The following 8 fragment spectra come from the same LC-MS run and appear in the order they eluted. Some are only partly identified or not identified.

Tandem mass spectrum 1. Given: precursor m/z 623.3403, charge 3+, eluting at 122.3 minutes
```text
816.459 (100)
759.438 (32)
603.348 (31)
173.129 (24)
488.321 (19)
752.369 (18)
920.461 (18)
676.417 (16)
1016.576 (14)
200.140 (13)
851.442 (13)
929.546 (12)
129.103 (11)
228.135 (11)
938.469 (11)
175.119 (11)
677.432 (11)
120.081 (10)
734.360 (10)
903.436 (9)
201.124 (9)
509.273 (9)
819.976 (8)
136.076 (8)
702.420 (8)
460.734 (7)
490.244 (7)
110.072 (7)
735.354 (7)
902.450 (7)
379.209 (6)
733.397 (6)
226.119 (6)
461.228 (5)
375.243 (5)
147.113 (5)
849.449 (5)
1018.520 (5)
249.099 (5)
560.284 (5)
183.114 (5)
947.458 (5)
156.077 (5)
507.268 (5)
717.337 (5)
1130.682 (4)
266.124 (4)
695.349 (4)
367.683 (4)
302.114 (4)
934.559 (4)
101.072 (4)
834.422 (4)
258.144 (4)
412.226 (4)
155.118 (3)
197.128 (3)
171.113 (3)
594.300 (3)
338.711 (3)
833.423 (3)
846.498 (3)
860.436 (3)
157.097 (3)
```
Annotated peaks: 175.119 is y1 +R; 488.321 is y4 +LTV; 603.348 is y5 +D; 702.420 is y6 +V; 759.438 is y7 +G; 816.459 is y8 +G; 929.546 is y9 +L; 1016.576 is y10 +S; 266.124 is b2 +QH; 379.209 is b3 +L; 507.268 is b4 +Q; 594.300 is b5 +S; 695.349 is b6 +T; 752.369 is b7 +G; 851.442 is b8 +V; 938.469 is b9 +S; 249.099 is b2-NH3; 490.244 is b4-NH3; 734.360 is b7-H2O; 367.683 is b7-H2O²⁺; 833.423 is b8-H2O; 920.461 is b9-H2O; 460.734 is b9-H2O²⁺; 461.228 is b9-NH3²⁺; 101.072 is a1; 129.103 is internal GV-CO; 157.097 is internal GV; 171.113 is internal LG; 173.129 is internal SL-CO; 183.114 is internal SL-H2O; 201.124 is internal SL; 228.135 is internal LGG; 258.144 is internal TGV; 110.072 is Imm-H; 834.422 is b8-H2O M+1
Rank 1: QHLQSTGVSLGGVDLTVR selected as M+1 - 99%
Theoretical neutral mass: 1865.9959 Da | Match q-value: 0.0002

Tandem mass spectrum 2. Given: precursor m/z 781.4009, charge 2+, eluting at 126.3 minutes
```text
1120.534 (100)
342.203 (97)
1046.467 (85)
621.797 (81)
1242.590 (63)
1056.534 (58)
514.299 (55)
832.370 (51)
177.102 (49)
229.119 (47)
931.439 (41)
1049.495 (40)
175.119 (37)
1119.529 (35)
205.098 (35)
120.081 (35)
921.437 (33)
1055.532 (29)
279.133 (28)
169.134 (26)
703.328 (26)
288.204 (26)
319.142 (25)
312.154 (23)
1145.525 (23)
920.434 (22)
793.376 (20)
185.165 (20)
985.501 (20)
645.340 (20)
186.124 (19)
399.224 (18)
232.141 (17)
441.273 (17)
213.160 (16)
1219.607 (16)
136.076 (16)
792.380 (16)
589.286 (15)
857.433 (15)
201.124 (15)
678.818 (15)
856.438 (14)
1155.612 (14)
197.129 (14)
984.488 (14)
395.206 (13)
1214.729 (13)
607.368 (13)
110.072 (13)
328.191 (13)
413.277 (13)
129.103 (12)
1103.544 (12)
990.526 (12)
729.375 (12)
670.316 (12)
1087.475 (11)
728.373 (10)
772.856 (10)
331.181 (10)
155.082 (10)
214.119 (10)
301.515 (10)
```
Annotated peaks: 175.119 is y1 +R; 288.204 is y2 +I; 514.299 is y4 +PE; 645.340 is y5 +M; 792.380 is y6 +M[Oxidation]; 920.434 is y7 +Q; 1119.529 is y9 +AQ; 229.119 is b2 +LD; 342.203 is b3 +L; 441.273 is b4 +V; 728.373 is y6-CH4SO; 856.438 is y7-CH4SO; 984.488 is y8-CH4SO; 1055.532 is y9-CH4SO; 201.124 is a2; 413.277 is a4; 399.224 is internal DLVA; 729.375 is y6-CH4SO M+1; 793.376 is y6 M+1; 921.437 is y7 M+1; 985.501 is y8-CH4SO M+1; 1056.534 is y9-CH4SO M+1; 1120.534 is y9 M+1
Rank 1: LDLVAQQM[Oxidation]MPEIR selected as M+2 - 95%
Theoretical neutral mass: 1558.7847 Da | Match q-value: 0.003

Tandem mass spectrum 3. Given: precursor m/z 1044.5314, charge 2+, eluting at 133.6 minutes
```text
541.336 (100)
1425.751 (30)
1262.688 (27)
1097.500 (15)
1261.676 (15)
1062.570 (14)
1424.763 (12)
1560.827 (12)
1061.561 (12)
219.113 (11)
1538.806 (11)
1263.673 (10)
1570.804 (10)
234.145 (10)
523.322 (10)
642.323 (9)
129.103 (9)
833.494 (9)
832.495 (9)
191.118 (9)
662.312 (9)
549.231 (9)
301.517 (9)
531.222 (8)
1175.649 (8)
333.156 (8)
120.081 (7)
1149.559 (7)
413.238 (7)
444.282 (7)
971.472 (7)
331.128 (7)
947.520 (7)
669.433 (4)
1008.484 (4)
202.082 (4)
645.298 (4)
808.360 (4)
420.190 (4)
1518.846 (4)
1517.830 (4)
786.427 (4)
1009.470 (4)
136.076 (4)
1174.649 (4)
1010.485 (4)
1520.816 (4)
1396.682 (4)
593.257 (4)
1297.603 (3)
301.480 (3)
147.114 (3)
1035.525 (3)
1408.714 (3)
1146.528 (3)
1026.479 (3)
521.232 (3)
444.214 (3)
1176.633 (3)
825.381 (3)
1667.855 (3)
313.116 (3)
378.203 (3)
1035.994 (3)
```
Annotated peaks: 147.114 is y1 +K; 234.145 is y2 +S; 444.282 is y4 +PI; 541.336 is y5 +P; 669.433 is y6 +K; 832.495 is y7 +Y; 947.520 is y8 +D; 1061.561 is y9 +N; 1174.649 is y10 +L; 1261.676 is y11 +S; 1424.763 is y12 +Y; 219.113 is b2 +AF; 333.156 is b3 +N; 420.190 is b4 +S; 549.231 is b5 +E; 662.312 is b6 +L; 825.381 is b7 +Y; 129.103 is y1-H2O; 523.322 is y5-H2O; 1520.816 is y13-NH3; 531.222 is b5-H2O; 645.298 is b6-NH3; 808.360 is b7-NH3; 1008.484 is b9-NH3; 191.118 is a2; 202.082 is internal NS; 313.116 is internal NSE-H2O; 331.128 is internal NSE; 120.081 is Imm-F; 136.076 is Imm-Y; 833.494 is y7 M+1; 1062.570 is y9 M+1; 1175.649 is y10 M+1; 1262.688 is y11 M+1
Rank 1: AFNSELYSLNDYKPPISK selected as M+2 - 99%
Theoretical neutral mass: 2085.0419 Da | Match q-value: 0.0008

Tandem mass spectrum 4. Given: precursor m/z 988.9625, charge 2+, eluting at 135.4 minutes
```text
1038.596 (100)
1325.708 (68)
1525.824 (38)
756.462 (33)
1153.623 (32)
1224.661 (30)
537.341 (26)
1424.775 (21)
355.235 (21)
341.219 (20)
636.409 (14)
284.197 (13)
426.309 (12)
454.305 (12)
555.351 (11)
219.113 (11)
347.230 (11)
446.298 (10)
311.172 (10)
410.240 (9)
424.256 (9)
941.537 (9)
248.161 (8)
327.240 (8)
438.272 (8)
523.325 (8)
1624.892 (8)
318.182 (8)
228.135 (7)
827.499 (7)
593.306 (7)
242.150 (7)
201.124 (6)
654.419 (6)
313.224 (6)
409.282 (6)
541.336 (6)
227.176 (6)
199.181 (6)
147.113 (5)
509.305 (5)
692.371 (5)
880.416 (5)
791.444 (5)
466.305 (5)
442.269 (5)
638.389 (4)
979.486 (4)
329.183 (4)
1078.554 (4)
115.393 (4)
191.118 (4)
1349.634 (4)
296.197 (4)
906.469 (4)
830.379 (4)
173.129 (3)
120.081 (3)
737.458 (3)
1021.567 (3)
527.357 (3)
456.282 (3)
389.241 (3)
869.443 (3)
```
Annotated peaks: nothing assigned
Rank 1: unknown

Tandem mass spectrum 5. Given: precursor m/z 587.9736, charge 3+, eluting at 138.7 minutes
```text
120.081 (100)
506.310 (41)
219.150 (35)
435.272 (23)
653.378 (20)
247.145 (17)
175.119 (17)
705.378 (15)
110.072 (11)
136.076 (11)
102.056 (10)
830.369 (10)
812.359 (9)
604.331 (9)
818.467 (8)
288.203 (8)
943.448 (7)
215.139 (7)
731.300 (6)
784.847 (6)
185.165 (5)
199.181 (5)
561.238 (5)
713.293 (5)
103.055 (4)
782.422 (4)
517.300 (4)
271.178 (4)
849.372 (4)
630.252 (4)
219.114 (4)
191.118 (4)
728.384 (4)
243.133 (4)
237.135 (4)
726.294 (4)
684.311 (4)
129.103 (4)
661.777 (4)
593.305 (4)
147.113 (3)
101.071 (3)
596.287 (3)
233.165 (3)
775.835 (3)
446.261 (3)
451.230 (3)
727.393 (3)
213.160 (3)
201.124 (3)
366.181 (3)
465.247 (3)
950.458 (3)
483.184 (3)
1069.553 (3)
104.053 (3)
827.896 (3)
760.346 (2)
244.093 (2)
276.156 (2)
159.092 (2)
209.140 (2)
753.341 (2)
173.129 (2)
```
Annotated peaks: 147.113 is y1 +K; 276.156 is y2 +E; 446.261 is y4 +GL; 517.300 is y5 +A; 604.331 is y6 +S; 705.378 is y7 +T; 818.467 is y8 +I; 483.184 is b4; 630.252 is b5 +F; 731.300 is b6 +T; 830.369 is b7 +V; 943.448 is b8 +I; 129.103 is y1-H2O; 713.293 is b6-H2O; 812.359 is b7-H2O; 102.056 is Imm-E; 110.072 is Imm-H; 120.081 is Imm-F
Rank 1: DETHFTVIITSAGLEK selected as M+1 - 99%
Theoretical neutral mass: 1759.8992 Da | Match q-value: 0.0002

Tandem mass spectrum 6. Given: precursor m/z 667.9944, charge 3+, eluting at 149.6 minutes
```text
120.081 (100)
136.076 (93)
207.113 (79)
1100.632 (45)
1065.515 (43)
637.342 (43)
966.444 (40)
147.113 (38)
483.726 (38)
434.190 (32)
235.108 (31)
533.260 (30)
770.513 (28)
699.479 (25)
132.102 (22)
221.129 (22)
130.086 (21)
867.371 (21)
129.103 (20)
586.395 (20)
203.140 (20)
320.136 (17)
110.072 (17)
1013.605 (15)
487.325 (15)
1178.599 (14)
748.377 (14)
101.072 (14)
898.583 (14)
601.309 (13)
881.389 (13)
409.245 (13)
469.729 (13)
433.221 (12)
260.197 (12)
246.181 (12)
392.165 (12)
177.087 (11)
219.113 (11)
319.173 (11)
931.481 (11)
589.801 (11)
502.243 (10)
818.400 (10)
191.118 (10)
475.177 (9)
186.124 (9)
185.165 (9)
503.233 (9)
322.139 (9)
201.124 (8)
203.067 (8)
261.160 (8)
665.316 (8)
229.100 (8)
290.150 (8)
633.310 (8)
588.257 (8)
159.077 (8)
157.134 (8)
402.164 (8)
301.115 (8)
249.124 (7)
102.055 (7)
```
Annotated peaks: 132.102 is y1 +L; 203.140 is y2 +A; 665.316 is b6; 867.371 is b8 +SD; 434.190 is b8²⁺; 966.444 is b9 +V; 483.726 is b9²⁺; 1065.515 is b10 +V; 533.260 is b10²⁺; 1178.599 is b11 +I; 589.801 is b11²⁺; 633.310 is b12²⁺ +S; 301.115 is internal DGQ; 101.072 is Imm-Q; 110.072 is Imm-H; 120.081 is Imm-F
Rank 1: GHSHFVSDVVISSDGQFAL - 90%
Theoretical neutral mass: 2000.9592 Da | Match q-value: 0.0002

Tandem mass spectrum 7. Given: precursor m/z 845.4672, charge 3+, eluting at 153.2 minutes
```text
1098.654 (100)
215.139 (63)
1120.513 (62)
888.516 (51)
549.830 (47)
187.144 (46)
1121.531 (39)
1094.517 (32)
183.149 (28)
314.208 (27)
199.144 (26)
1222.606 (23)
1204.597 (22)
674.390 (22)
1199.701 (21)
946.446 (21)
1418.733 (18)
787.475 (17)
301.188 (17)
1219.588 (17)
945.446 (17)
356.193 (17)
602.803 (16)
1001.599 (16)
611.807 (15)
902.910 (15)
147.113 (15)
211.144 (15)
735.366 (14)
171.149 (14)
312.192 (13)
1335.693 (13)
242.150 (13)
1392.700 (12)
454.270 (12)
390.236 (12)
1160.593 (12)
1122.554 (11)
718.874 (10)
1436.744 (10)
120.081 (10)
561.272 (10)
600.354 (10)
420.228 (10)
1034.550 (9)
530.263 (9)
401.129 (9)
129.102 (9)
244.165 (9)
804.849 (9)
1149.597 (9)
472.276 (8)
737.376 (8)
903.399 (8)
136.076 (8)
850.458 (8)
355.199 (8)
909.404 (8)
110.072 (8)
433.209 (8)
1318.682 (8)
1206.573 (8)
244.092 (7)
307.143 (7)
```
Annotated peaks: 147.113 is y1 +K; 390.236 is y4 +TAA; 674.390 is y7 +NAV; 787.475 is y8 +L; 888.516 is y9 +T; 1001.599 is y10 +I; 1098.654 is y11 +P; 549.830 is y11²⁺; 1199.701 is y12 +T; 600.354 is y12²⁺; 215.139 is b2 +TL; 314.208 is b3 +V; 1222.606 is b11; 611.807 is b11²⁺; 1335.693 is b12 +L; 1436.744 is b13 +T; 718.874 is b13²⁺; 129.102 is y1-H2O; 472.276 is y5-NH3; 1204.597 is b11-H2O; 602.803 is b11-H2O²⁺; 1418.733 is b13-H2O; 187.144 is a2; 183.149 is internal PI-CO; 211.144 is internal PI; 244.092 is internal NE; 312.192 is internal LTP; 110.072 is Imm-H
Rank 1: TLVIAEHNNETLTPITLNAVTAAK - 90%
Theoretical neutral mass: 2533.3752 Da | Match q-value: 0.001

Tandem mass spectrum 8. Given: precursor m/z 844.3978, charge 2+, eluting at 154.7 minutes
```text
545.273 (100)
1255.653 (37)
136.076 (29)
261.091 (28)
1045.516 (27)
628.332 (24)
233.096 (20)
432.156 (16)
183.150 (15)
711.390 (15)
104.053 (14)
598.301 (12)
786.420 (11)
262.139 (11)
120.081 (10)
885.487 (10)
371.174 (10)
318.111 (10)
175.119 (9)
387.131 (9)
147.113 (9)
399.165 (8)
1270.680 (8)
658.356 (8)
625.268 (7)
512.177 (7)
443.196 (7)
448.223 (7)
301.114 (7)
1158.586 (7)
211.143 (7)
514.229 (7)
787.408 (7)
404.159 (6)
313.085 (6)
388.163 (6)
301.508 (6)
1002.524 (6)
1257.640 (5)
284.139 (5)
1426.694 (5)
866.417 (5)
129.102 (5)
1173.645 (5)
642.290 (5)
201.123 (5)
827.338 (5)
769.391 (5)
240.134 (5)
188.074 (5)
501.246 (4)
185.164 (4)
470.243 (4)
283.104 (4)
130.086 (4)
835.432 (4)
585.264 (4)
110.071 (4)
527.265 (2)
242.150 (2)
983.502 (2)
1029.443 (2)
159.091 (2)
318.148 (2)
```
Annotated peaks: 147.113 is y1 +K; 262.139 is y2 +D; 448.223 is y3 +W; 545.273 is y4 +P; 658.356 is y5 +I; 786.420 is y6 +Q; 885.487 is y7 +V; 1045.516 is y8 +C[Carbamidomethyl]; 1158.586 is y9 +I; 1255.653 is y10 +P; 628.332 is y10²⁺; 1426.694 is y12 +GN; 261.091 is b2 +ME; 318.111 is b3 +G; 432.156 is b4 +N; 642.290 is b6 +PI; 1029.443 is b9 +C[Carbamidomethyl]VQ; 129.102 is y1-H2O; 130.086 is y1-NH3; 527.265 is y4-H2O; 769.391 is y6-NH3; 512.177 is b5-NH3; 625.268 is b6-NH3; 233.096 is a2; 404.159 is a4; 183.150 is internal PI-CO; 211.143 is internal PI; 242.150 is internal QI; 283.104 is internal EGN-H2O; 284.139 is internal PW; 301.114 is internal EGN; 371.174 is internal PIC[Carbamidomethyl]; 388.163 is internal C[Carbamidomethyl]VQ; 399.165 is internal PWD; 470.243 is internal PIC[Carbamidomethyl]V; 501.246 is internal IC[Carbamidomethyl]VQ; 598.301 is internal PIC[Carbamidomethyl]VQ; 711.390 is internal PIC[Carbamidomethyl]VQI; 104.053 is Imm-M; 159.091 is Imm-W
Rank 1: MEGNPIC[Carbamidomethyl]VQIPWDK selected as M+1 - 90%
Theoretical neutral mass: 1685.7905 Da | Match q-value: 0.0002

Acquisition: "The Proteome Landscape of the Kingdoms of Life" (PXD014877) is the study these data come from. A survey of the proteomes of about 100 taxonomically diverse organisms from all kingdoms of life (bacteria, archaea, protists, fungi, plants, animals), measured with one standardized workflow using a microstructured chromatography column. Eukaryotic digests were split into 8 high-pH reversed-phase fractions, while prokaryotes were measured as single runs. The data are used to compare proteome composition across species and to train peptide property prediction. Sample conditions: organism: Gallus gallus; fraction: high-pH fraction 7. Protease: trypsin. Mass spectrometer: Q Exactive. Fragmentation method: HCD.